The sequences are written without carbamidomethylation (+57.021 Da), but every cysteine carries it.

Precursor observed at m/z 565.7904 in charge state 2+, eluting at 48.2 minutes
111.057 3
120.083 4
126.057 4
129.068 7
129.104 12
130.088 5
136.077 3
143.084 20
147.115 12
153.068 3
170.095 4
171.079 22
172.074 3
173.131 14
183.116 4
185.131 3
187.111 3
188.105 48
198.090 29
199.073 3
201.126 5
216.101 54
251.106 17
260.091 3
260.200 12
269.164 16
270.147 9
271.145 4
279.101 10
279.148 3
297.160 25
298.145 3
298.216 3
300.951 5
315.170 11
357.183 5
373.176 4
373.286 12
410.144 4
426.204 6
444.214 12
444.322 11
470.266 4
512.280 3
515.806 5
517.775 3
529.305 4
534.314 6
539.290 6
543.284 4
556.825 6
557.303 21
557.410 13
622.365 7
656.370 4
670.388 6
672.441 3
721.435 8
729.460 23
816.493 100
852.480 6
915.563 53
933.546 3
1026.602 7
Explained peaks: 120.083 = imm(F), 129.104 = y1-H2O, 130.088 = y1-NH3, 136.077 = imm(Y), 147.115 = y1, 251.106 = a2, 279.101 = b2, 410.144 = b3, 622.365 = y5, 721.435 = y6, 852.480 = y7
Top hit: DYMVAEFKK (confidence 0.60)
Neutral mass: 1129.566 Da

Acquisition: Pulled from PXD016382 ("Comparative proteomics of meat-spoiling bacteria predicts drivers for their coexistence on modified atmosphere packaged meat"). Sample details: material: bacterial cells; medium: meat simulation medium; time: exponential growth phase. The protease used was trypsin. Peptides were fragmented with HCD and the spectra were recorded on Q Exactive HF-X.